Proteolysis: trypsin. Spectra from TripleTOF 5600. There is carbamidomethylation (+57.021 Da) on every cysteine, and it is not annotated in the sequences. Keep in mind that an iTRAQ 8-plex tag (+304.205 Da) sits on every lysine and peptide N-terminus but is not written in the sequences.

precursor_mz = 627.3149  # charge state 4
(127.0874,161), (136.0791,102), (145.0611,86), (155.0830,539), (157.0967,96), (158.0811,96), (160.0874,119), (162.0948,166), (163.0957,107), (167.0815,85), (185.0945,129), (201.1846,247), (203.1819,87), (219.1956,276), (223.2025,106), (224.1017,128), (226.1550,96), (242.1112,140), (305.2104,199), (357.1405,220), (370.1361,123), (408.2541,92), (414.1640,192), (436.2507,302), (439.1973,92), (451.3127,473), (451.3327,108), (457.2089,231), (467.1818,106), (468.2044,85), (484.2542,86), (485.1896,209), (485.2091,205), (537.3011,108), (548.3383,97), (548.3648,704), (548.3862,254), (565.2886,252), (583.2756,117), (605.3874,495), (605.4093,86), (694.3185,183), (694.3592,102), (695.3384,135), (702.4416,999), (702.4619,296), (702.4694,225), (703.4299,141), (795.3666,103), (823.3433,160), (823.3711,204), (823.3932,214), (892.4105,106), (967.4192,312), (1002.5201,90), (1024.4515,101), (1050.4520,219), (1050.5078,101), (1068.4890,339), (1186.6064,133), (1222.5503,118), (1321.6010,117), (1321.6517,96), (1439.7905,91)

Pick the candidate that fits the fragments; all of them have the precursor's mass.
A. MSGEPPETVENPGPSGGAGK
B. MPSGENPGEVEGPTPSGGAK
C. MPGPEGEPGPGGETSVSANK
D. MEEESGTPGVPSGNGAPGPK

The answer is D, MEEESGTPGVPSGNGAPGPK.

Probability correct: 90%
Peak assignments:
| m/z | ion |
|---|---|
| 702.44 | y4 |
| 548.36 | y2 |
| 605.39 | y3 |
| 451.31 | y1 |
| 1068.49 | b7 |
| 967.42 | b6 |
| 436.25 | b1 |
| 565.29 | b2 |
| 1050.45 | b7-H2O |
| 823.37 | b4 |
| 305.21 | tag ion |
| 694.32 | b3 |
| 242.11 | int. PSG |
| 224.10 | int. PSG-H2O |
| 1222.55 | b9 |
| 1321.60 | b10 |
| 537.30 | a2 |
| 892.41 | b5-H2O |
| 408.25 | a1 |